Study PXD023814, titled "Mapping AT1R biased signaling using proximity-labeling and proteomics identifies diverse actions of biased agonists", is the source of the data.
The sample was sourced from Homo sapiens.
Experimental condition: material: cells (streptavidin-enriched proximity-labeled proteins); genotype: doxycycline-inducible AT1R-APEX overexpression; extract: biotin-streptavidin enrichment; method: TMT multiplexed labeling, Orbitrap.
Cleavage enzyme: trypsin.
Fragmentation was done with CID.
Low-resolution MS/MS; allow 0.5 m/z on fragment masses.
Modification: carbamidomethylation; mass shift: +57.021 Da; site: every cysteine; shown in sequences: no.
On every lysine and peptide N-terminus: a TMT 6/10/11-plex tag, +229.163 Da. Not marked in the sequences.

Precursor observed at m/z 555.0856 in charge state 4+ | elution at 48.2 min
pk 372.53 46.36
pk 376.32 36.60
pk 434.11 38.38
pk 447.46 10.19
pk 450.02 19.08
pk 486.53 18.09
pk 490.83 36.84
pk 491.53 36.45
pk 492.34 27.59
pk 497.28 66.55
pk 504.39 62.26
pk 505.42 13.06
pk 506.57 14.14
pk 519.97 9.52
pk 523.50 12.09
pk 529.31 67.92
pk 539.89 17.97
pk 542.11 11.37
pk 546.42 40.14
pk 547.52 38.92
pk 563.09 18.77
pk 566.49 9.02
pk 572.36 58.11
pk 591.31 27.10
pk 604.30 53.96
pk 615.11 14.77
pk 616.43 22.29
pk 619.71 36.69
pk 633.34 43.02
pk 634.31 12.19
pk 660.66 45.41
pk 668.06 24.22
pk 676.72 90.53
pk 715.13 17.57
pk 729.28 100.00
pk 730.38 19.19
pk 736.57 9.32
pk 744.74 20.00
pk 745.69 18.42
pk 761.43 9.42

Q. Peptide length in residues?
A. 16 amino acid residues.

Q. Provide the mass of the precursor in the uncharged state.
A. The expression (m/z − 1.00728) × 4 evaluates to 2216.313 Da.

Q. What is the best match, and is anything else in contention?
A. AITTLHNLLLHQEGAK, probability 99%

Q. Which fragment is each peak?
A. 376.32 y1 | 447.46 y2 | 450.02 y6^2 | 490.83 b7^2 | 497.28 y11^3 or b3-H2O | 504.39 y3 | 505.42 y3 isotope | 506.57 y7^2 | 563.09 y8^2 | 572.36 b13^3 | 604.30 b9^2 | 616.43 b4 | 619.71 y9^2 | 633.34 y4 | 634.31 y4 isotope | 660.66 b10^2 | 676.72 y10^2 | 729.28 b11^2 | 761.43 y5

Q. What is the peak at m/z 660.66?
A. The signal at m/z 660.66 is annotated b10^2: the first 10 residues (AITTLHNLLL), charge 2+.

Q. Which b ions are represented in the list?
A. b4, b7, b9, b10, b11 and b13.